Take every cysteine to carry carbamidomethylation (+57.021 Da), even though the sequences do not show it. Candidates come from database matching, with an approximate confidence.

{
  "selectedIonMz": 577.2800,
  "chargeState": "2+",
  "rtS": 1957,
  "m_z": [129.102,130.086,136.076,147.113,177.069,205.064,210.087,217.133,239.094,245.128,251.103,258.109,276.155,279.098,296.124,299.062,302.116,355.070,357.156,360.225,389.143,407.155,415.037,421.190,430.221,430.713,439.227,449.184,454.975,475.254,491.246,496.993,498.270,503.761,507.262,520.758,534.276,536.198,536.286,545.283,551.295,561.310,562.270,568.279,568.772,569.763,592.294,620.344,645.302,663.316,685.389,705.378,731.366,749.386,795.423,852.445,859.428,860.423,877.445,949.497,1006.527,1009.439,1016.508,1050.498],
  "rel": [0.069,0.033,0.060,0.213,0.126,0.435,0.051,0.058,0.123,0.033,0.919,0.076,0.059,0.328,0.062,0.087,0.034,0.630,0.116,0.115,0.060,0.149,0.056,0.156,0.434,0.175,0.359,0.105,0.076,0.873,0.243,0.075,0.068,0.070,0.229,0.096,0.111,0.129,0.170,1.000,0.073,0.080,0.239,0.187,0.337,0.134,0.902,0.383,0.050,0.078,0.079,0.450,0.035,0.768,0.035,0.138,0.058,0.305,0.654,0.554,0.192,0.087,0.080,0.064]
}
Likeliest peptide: M[Oxidation]GPFLTSQEK
Reliability: 0.99
Theoretical neutral mass: 1152.5485 Da | Matched intensity: 47% | Protein match: eIF-2-alpha kinase GCN2 (EIF2AK4, Q9P2K8) | Position in protein: 321-330 | Measured neutral mass: 1152.545 Da
Annotated peaks: 129.102 = y1-18, 130.086 = y1-17, 147.113 = y1, 177.069 = a2, 205.064 = b2, 276.155 = y2, 302.116 = b3, 421.190 = a4, 449.184 = b4, 475.254 = y8(2+), 491.246 = y4, 498.270 = b5-64, 503.761 = y9(2+), 534.276 = a5, 545.283 = precursor-64(2+), 562.270 = b5, 568.279 = precursor-18(2+), 568.772 = precursor-17(2+), 592.294 = y5, 645.302 = b6-18, 663.316 = b6, 705.378 = y6, 852.445 = y7, 949.497 = y8, 1006.527 = y9

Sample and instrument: Sample from Homo sapiens. Proteins were proteolysed with trypsin. Fragmentation mode: HCD.